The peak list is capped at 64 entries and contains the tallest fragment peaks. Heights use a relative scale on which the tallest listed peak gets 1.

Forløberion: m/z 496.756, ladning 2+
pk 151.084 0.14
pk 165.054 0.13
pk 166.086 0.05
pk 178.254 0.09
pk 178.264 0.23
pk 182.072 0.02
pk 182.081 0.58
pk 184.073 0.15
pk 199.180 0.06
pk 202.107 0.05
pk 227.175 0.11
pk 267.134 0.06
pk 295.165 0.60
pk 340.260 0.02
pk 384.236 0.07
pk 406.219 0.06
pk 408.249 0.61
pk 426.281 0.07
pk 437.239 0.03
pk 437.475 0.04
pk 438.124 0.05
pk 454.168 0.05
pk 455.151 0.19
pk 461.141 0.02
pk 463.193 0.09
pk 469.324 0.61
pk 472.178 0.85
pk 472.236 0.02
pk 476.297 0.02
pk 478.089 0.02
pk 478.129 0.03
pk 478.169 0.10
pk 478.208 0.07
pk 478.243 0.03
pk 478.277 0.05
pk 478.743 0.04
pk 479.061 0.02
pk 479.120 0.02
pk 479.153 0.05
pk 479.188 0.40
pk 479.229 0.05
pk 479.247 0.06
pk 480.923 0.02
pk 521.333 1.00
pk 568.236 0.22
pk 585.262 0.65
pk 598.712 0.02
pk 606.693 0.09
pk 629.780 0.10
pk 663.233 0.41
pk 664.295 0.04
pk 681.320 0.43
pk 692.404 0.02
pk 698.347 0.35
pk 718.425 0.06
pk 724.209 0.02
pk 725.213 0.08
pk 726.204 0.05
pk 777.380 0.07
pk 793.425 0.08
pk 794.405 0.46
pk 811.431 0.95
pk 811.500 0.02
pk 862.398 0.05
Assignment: GENGNIILY, low; GGDNQLLLY, low
The fragments do not clearly separate these candidates.
Assigned peaks under the best match:
y1	182.081
int(II-CO)	199.180
int(II)	227.175
y2	295.165
int(IIL)	340.260
y3	408.249
b5-H2O	454.168
b5-NH3	455.151
b5	472.178
y4	521.333
b6-NH3	568.236
b6	585.262
b7-NH3	681.320
y6	692.404
b7	698.347
b8-H2O	793.425
b8-NH3	794.405
b8	811.431

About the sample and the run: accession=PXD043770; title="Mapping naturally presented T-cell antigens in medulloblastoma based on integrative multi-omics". The origin of the sample is Homo sapiens. Sample conditions: material: brain tumor tissue; clinical group: medulloblastoma; extract: HLA class I immunoprecipitation (W6/32). Protease: none. Fragmentation was carried out by CID, with Orbitrap Fusion Lumos as the instrument.